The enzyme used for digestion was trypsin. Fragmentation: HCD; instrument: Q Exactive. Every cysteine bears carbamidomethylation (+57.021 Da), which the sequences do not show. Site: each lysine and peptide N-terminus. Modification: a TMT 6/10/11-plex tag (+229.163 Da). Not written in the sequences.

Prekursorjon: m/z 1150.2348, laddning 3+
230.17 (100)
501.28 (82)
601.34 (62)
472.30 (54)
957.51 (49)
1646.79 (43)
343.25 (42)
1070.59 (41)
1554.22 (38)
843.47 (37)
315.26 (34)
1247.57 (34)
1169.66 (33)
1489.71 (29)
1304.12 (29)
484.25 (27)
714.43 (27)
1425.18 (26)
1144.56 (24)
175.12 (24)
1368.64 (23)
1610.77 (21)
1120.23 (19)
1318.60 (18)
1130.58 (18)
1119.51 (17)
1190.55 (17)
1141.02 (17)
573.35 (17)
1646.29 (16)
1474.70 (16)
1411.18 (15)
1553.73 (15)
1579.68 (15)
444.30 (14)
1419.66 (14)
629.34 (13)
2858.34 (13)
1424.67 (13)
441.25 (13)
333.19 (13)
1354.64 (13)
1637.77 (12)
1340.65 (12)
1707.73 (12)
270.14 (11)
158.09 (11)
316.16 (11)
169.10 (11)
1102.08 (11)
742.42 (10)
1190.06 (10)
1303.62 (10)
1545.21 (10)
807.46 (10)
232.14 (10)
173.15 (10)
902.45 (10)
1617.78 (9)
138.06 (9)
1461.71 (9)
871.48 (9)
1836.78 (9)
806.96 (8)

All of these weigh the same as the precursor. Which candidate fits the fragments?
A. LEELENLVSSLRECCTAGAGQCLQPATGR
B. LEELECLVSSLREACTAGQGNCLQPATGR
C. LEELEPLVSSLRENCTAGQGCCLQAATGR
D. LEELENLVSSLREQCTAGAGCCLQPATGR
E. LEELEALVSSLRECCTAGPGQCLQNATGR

Answer: D
Series b and y, matched ions: 25 for A, 17 for B, 12 for C, 30 for D and 12 for E.

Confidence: firm, 99%
Assigned peaks: 158.09 = y1-NH3 | 169.10 = int PA | 175.12 = y1 | 230.17 = cleaved tag | 232.14 = y2 | 270.14 = int PAT | 315.26 = a1 | 316.16 = y3-NH3 | 333.19 = y3 | 343.25 = b1 | 444.30 = a2 | 472.30 = b2 | 484.25 = y5-NH3 | 501.28 = y5 | 573.35 = a3 | 601.34 = b3 | 629.34 = y6 | 714.43 = b4 | 742.42 = y7 | 806.96 = b12++ | 807.46 = b12++ 13C | 843.47 = b5 | 871.48 = b13++ | 902.45 = y8 | 957.51 = b6 | 1070.59 = b7 | 1119.51 = y10 | 1144.56 = prec-NH3+++ | 1169.66 = b8 | 1190.06 = y22++ | 1190.55 = y11 | 1247.57 = y12 | 1303.62 = y24++ | 1304.12 = y24++ 13C | 1318.60 = y13 | 1419.66 = y14 | 1424.67 = y26++ | 1425.18 = y26++ 13C | 1474.70 = b24++ | 1545.21 = y28-NH3++ | 1553.73 = y28++ | 1554.22 = y28++ 13C | 1579.68 = y15 | 1707.73 = y16 | 1836.78 = y17